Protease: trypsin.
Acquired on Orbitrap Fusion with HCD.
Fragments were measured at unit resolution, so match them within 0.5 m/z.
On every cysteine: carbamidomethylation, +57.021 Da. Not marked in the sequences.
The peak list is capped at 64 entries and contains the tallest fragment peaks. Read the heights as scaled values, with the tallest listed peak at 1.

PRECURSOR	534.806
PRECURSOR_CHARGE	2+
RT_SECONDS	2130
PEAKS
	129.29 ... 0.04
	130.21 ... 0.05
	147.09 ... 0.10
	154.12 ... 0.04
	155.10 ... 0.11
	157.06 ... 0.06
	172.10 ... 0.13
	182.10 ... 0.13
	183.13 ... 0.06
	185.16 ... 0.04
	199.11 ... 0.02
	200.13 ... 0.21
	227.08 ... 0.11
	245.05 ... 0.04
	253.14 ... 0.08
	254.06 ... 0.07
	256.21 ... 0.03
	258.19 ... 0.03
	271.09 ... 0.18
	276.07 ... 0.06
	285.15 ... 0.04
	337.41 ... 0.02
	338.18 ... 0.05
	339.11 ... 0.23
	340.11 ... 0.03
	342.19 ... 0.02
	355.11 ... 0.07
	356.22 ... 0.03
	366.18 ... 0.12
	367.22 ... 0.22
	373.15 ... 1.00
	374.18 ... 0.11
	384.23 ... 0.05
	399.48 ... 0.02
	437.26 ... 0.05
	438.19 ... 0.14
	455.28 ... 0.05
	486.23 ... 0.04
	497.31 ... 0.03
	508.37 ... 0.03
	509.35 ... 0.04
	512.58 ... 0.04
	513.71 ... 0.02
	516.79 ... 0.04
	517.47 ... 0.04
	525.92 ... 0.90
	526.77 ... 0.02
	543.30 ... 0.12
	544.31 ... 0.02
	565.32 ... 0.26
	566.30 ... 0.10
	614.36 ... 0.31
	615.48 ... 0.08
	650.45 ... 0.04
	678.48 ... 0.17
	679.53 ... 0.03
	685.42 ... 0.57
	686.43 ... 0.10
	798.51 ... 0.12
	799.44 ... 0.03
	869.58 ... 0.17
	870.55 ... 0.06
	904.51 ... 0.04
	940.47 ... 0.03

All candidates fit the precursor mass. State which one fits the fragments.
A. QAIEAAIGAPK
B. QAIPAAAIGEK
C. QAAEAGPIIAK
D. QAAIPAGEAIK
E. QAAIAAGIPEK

QAAIAAGIPEK, labeled E.

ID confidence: confident, 99%
Fragment annotation: 147.09 = y1; 276.07 = y2; 373.15 = y3; 486.23 = y4; 543.30 = y5; 614.36 = y6; 685.42 = y7; 798.51 = y8; 869.58 = y9; 940.47 = y10; 200.13 = b2; 271.09 = b3; 384.23 = b4; 455.28 = b5; 258.19 = y2-H2O; 355.11 = y3-H2O; 182.10 = b2-H2O; 253.14 = b3-H2O; 366.18 = b4-H2O; 367.22 = b4-NH3; 437.26 = b5-H2O; 438.19 = b5-NH3; 508.37 = b6-H2O; 509.35 = b6-NH3; 565.32 = b7-H2O; 678.48 = b8-H2O; 904.51 = b10-H2O; 172.10 = a2; 525.92 = parent-H2O(2+); 374.18 = y3+i; 544.31 = y5+i; 615.48 = y6+i; 679.53 = b8-H2O+i; 686.43 = y7+i; 799.44 = y8+i; 870.55 = y9+i